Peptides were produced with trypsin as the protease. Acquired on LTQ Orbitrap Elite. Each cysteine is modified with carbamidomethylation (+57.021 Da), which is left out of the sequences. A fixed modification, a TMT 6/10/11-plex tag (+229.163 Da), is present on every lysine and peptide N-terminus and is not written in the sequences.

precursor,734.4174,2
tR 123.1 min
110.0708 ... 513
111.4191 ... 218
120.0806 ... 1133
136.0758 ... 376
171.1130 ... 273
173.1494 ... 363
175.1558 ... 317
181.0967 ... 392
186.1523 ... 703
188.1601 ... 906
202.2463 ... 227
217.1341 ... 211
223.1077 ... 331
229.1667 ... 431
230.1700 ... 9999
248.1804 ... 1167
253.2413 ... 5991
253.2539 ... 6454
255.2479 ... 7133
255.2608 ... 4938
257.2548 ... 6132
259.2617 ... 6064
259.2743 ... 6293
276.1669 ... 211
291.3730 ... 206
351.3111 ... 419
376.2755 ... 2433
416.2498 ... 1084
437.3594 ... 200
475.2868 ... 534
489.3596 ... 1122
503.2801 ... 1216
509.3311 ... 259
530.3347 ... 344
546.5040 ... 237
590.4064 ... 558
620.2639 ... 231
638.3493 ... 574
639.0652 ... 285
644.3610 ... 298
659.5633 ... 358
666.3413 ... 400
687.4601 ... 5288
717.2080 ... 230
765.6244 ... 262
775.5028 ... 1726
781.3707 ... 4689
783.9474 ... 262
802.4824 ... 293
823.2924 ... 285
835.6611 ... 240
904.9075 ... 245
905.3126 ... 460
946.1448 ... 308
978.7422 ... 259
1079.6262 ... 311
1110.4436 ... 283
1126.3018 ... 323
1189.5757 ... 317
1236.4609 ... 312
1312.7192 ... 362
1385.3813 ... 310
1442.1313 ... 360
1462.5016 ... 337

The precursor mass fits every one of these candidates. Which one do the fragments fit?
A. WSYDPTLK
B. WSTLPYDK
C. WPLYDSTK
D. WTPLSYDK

Best fit: A

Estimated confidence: very strong
Fragment assignments: y1 at 376.2755; y2 at 489.3596; y3 at 590.4064; y4 at 687.4601; y5 at 802.4824; b1 at 416.2498; b2 at 503.2801; b3 at 666.3413; b4 at 781.3707; a2 at 475.2868; a3 at 638.3493; Y immonium at 136.0758; whole tag at 230.1700